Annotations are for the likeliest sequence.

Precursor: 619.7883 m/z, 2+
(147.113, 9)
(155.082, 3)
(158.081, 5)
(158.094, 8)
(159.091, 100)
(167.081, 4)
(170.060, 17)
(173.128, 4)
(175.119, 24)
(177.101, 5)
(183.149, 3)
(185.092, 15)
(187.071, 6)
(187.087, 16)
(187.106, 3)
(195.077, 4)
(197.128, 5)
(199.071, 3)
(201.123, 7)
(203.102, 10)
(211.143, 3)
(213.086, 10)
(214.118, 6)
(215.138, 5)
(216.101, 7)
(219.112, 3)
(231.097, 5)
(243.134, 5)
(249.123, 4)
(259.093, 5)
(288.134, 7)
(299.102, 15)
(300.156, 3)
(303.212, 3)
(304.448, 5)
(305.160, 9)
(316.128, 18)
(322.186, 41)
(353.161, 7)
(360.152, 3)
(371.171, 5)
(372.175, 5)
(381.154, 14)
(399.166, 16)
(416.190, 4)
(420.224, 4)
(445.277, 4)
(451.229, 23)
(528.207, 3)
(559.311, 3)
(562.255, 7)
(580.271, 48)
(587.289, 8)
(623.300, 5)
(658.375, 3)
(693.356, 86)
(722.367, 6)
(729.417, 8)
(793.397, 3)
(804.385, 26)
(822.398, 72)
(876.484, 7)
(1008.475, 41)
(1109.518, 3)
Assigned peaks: y1-NH3 at 158.094, Imm-W at 159.091, y1 at 175.119, a2 at 203.102, b2-H2O at 213.086, int. EL-CO at 215.138, b2 at 231.097, int. EL at 243.134, int. EE at 259.093, int. TW at 288.134, y2-NH3 at 305.160, int. WE at 316.128, y2 at 322.186, int. ELE at 372.175, b3-H2O at 399.166, y3 at 451.229, b4-H2O at 528.207, y4-H2O at 562.255, y4 at 580.271, y5 at 693.356, y6-H2O at 804.385, y6 at 822.398, y7 at 1008.475, y8 at 1109.518
Suggested sequence: ETWELEEFR (99%)
Calculated monoisotopic mass: 1237.5615 Da
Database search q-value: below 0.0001
Protein: Ribosomal biogenesis protein LAS1L (LAS1L, Q9Y4W2)
Neutral mass: 1237.562 Da
Order taken from the database: none

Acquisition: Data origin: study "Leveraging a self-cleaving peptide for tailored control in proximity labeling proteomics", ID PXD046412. This one is from Homo sapiens. Digestion was done with trypsin. MS instrument: Q Exactive HF. These are deconvoluted peaks, so an ion of higher charge, the precursor included, can appear at its 1+ m/z.